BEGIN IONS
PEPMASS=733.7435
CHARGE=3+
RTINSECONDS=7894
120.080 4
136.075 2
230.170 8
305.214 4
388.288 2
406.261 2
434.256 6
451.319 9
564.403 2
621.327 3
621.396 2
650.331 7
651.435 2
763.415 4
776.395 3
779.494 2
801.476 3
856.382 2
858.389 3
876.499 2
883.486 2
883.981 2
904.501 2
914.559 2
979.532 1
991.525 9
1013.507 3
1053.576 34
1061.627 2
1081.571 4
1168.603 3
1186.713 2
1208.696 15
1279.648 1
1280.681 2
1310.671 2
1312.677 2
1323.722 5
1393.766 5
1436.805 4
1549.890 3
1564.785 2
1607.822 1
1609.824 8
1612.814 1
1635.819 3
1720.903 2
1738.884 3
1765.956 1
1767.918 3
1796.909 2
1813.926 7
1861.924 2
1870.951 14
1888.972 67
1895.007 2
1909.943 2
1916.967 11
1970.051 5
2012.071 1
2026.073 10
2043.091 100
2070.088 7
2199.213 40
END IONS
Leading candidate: not identified
Observed mass: 2198.209 Da

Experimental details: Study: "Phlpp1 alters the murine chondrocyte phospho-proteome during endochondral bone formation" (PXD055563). The sample analysed here came from Mus musculus. The sample: material: chondrocytes; extract: total protein (unenriched); fraction: 01. The proteins underwent trypsin digestion. MS used: Orbitrap Fusion Lumos.